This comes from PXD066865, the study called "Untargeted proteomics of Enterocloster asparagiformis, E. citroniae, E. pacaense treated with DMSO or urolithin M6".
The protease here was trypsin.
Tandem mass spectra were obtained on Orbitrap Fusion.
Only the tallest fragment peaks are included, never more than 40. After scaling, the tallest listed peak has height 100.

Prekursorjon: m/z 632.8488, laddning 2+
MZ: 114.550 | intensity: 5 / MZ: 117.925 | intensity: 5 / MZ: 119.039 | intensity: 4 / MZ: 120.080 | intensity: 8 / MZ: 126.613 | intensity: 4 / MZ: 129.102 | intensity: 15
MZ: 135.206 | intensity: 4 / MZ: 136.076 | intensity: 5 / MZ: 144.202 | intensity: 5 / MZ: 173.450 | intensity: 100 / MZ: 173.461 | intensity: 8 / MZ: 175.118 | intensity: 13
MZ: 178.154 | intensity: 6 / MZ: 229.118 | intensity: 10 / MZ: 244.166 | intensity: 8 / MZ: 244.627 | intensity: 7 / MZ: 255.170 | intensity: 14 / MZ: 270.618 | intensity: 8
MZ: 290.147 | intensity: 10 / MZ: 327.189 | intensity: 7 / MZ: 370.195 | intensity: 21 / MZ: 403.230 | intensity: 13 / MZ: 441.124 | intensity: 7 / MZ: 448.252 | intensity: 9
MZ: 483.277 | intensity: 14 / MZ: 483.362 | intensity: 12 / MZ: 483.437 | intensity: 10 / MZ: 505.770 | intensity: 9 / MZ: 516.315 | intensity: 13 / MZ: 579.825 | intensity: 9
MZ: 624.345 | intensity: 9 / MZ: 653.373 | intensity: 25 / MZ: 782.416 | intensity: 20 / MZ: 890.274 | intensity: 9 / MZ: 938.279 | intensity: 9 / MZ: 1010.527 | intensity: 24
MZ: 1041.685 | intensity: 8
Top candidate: (+27.99)-ILDLEHLLDR
Certainty: 85%
Not ruled out: anything else - 15%
Mods: formylation on the N-terminus; Elemental formula: C56H93N15O18; Precursor error: +0.6 ppm; Matched intensity: 45%; Measured neutral mass: 1263.683 Da; Order not fixed by the main ion series: I1-L2
Peak assignments: {"y(1)": 175.118, "int LD": 229.118, "b(2)": 255.170, "y(2)": 290.147, "y(5)++": 327.189, "b(3)": 370.195, "y(3)": 403.230, "y(7)++": 448.252, "b(4)": 483.277, "y(8)++": 505.770, "y(4)": 516.315, "parent-NH3++": 624.345, "y(5)": 653.373, "y(6)": 782.416, "y(8)": 1010.527}